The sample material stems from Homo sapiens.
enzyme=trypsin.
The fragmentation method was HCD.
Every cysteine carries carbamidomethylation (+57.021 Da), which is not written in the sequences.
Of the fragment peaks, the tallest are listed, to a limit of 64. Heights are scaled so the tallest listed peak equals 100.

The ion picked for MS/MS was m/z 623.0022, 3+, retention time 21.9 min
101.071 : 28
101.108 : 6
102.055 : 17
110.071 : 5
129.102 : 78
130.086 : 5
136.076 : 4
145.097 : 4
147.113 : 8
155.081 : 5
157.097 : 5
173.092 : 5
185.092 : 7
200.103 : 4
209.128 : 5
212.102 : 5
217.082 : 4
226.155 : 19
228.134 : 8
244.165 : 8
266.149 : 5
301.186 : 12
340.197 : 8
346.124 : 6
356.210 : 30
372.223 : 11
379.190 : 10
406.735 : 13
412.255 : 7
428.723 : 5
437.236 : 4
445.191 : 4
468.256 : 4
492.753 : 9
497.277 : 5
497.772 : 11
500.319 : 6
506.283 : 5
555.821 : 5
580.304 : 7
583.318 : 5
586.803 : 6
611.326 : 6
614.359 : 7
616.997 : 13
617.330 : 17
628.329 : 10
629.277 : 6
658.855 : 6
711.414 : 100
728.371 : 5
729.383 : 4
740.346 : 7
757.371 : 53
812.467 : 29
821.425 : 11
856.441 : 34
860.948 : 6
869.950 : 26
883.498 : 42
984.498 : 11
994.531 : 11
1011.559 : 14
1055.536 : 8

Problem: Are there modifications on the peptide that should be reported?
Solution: No.

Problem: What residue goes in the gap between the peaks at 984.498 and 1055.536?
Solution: They sit 71.038 apart, and that matches alanine (A) (residue mass 71.037).

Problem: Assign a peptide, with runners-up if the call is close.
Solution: KPSVSEEVQATPNKAGPK
Estimated confidence: 0.99

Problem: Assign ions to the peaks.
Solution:
147.11,y1
244.17,y2
301.19,y3
372.22,y4
500.32,y5
614.36,y6
711.41,y7
356.21,y7^2+
812.47,y8
406.74,y8^2+
883.50,y9
1011.56,y10
506.28,y10^2+
555.82,y11^2+
728.37,y14^2+
821.43,y16^2+
869.95,y17^2+
580.30,y17^3+
226.16,b2
157.10,b3^2+
412.26,b4
628.33,b6
757.37,b7
379.19,b7^2+
856.44,b8
428.72,b8^2+
984.50,b9
492.75,b9^2+
1055.54,b10
860.95,b17^2+
129.10,y1-18
130.09,y1-17
994.53,y10-17
497.28,y10-18^2+
497.77,y10-17^2+
611.33,y12-18^2+
209.13,b2-17
740.35,b7-17
101.11,a1
617.00,prec-18^3+
617.33,prec-17^3+
145.10,int. AT-28
155.08,int. GP
173.09,int. AT
185.09,int. PS
200.10,int. QA
212.10,int. PN
217.08,int. SE
228.13,int. VQ
340.20,int. PNK
346.12,int. SEE
445.19,int. VSEE
468.26,int. PNKAG
629.28,int. PSVSEE
101.07,immonium Q
102.06,immonium E